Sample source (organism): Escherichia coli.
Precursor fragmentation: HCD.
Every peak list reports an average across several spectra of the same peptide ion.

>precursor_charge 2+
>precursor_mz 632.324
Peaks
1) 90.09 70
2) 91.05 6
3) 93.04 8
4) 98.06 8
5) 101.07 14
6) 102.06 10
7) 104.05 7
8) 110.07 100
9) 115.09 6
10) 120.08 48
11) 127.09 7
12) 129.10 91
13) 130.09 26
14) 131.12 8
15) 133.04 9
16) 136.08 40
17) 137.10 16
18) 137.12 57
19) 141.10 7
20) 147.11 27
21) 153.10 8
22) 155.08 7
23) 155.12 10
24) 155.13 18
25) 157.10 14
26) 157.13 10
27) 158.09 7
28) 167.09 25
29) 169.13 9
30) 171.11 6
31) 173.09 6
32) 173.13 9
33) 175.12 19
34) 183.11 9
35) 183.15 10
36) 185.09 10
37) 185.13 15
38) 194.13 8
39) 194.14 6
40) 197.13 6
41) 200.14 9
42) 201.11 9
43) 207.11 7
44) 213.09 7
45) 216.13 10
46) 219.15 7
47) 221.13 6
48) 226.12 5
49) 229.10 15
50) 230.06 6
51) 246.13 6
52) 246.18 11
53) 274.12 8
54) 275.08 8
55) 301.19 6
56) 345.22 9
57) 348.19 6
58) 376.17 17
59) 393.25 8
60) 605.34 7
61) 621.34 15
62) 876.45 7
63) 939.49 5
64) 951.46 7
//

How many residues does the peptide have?
The peptide is 11 residues long.

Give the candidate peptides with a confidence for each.
- PSKDNTPMFVK (99%)

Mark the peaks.
ion	m/z
immonium M	104.05
immonium F	120.08
y1-H2O+	129.10
y1-NH3+	130.09
y1+	147.11
a2+	157.10
b2+	185.09
y2+	246.18
y3+	393.25
y5+	621.34
y8+	951.46

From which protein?
Glyceraldehyde-3-phosphate dehydrogenase A (gapA, P0A9B2), residues 122 to 132.